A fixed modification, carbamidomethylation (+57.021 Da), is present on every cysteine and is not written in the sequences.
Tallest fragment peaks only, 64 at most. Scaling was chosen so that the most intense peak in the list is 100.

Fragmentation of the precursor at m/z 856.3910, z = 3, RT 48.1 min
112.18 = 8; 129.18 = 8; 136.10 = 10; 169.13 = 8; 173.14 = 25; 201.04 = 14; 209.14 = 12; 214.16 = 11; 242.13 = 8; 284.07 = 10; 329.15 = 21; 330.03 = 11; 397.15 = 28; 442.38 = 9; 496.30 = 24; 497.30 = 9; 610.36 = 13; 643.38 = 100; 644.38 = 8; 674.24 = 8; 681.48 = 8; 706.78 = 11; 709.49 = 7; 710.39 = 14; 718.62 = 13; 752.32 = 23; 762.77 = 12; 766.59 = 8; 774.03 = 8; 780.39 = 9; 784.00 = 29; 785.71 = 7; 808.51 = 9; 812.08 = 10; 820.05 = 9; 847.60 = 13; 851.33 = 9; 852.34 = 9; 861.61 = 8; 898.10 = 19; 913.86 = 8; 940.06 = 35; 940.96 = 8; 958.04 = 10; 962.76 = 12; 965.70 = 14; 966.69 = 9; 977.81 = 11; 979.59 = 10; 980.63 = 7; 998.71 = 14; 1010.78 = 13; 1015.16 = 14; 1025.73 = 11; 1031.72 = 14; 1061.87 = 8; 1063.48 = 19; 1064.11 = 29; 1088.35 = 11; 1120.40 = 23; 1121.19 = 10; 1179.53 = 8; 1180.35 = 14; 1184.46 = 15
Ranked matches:
* TVQIMAERPDGTM[Oxidation]GVDECEAVSR	85%
* TVQIM[Oxidation]AERPDGTMGVDECEAVSR	5%
Localization is not certain.
PTMs: oxidation on M13
Chemical formula: C102H171N31O40S3
Error: +1.9 ppm
Organism: Methylorubrum extorquens
Measured neutral mass: 2566.151 Da
Stretches of unproven order: T1-V2, M5-A6, P9-G14, V15-R23
Annotation for the leading candidate: a2 = 173.14 | b2 = 201.04 | b3 = 329.15 | b4 = 442.38 | y19^3+ = 709.49 | b14^2+ = 752.32 | y15^2+ = 820.05 | y16^2+ = 898.10 | y17^2+ = 962.76 | y19^2+ = 1063.48 | y20^2+ = 1120.40 | y21^2+ = 1184.46

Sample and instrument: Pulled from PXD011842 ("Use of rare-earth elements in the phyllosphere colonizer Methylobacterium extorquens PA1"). The sample was taken from Methylorubrum extorquens PA1. Recorded for this sample: strain: PA1; material: bacterial cells. The proteins had been digested by trypsin. Instrument: Orbitrap Fusion; fragmentation: HCD. Fragments were measured at unit resolution, so match them within 0.5 m/z.